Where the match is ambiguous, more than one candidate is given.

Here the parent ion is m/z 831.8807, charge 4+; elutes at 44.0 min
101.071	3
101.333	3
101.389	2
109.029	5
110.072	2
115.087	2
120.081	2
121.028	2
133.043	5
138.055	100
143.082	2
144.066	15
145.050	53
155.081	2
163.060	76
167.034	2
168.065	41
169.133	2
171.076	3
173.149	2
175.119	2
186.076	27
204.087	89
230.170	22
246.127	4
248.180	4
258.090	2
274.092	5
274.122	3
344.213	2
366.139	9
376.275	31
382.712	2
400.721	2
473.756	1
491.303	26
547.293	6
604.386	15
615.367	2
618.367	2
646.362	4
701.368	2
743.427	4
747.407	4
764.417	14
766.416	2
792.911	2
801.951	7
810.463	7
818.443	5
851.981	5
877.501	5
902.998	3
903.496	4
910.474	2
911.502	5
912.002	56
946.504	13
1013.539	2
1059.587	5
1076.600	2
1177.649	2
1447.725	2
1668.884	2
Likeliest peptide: (tmt)-NVTAQIC(cam)IDK(tmt), glycosylated (about 1703 Da of glycan, composition uncertain), taking the precursor as the M+2 isotope peak 90%
Neutral mass: 3323.494 Da
Peak annotations:
101.071	3 [imm(Q)]
101.333	3 [none]
101.389	2 [none]
109.029	5 [none]
110.072	2 [none]
115.087	2 [none]
120.081	2 [none]
121.028	2 [none]
133.043	5 [imm(C(cam))]
138.055	100 [ox HexNAc fragment]
143.082	2 [none]
144.066	15 [ox HexNAc fragment]
145.050	53 [none]
155.081	2 [none]
163.060	76 [none]
167.034	2 [none]
168.065	41 [ox HexNAc-2H2O]
169.133	2 [none]
171.076	3 [none]
173.149	2 [none]
175.119	2 [none]
186.076	27 [ox HexNAc-H2O]
204.087	89 [ox HexNAc]
230.170	22 [whole tag]
246.127	4 [internal IC(cam)-CO]
248.180	4 [none]
258.090	2 [none]
274.092	5 [none]
274.122	3 [internal IC(cam)]
344.213	2 [b1]
366.139	9 [ox HexHexNAc]
376.275	31 [y1]
382.712	2 [y4 2+]
400.721	2 [none]
473.756	1 [none]
491.303	26 [y2]
547.293	6 [none]
604.386	15 [y3]
615.367	2 [b4]
618.367	2 [none]
646.362	4 [none]
701.368	2 [none]
743.427	4 [b5]
747.407	4 [none]
764.417	14 [y4]
766.416	2 [none]
792.911	2 [none]
801.951	7 [none]
810.463	7 [Y0 2+]
818.443	5 [none]
851.981	5 [none]
877.501	5 [y5]
902.998	3 [none]
903.496	4 [none]
910.474	2 [none]
911.502	5 [none]
912.002	56 [Y1 2+]
946.504	13 [none]
1013.539	2 [Y2 2+]
1059.587	5 [none]
1076.600	2 [y7]
1177.649	2 [y8]
1447.725	2 [none]
1668.884	2 [none]

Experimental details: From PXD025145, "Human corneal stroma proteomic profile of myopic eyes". Species of origin: Homo sapiens. Sample details: run type: fraction series; material: corneal stroma tissue (surgical lenticule); clinical group: myopia; tmt channels: low myopia (3 pools) and high myopia (3 pools); fraction: fraction 8. Digestion enzyme: trypsin. Precursors were fragmented using HCD; instrument: Q Exactive.